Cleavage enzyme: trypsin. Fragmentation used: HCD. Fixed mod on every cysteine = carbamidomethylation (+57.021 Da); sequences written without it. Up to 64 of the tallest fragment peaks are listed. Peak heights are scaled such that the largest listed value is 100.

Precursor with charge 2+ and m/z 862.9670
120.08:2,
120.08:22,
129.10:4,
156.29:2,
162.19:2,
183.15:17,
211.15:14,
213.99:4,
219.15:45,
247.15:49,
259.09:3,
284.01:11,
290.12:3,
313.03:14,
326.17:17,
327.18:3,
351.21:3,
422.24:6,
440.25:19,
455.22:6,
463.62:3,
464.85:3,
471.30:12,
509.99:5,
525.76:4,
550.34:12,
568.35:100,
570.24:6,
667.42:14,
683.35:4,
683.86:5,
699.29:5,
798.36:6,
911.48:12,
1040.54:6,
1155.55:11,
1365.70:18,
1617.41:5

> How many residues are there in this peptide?
Peptide length = 16 residues.

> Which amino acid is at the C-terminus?
Lysine, i.e. K.

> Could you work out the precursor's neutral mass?
By the relation M = (m/z − 1.00728) × 2, M is 1723.919 Da.

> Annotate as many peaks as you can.
471.30: y(5)
568.35: y(6) +P
667.42: y(7) +V
1040.54: y(10) +EDE
1365.70: y(13) +PLD
683.35: y(13)^2
247.15: b(2) +FV
129.10: y(1)-H2O
219.15: a(2)
183.15: int. IP-CO
211.15: int. IP
326.17: int. PLD
351.21: int. VPPG
422.24: int. PPGVA
455.22: int. PLDE
570.24: int. PLDED
699.29: int. PLDEDE
120.08: immonium F

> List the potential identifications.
{"FVIPLDEDEVPPGVAK": "confident"}

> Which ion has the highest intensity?
The signal at m/z 568.35 corresponds to y(6), namely the last 6 residues (PPGVAK), charge 1+.

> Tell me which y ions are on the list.
y5, y6, y7, y10 and y13.

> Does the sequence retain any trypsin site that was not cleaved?
The peptide contains none.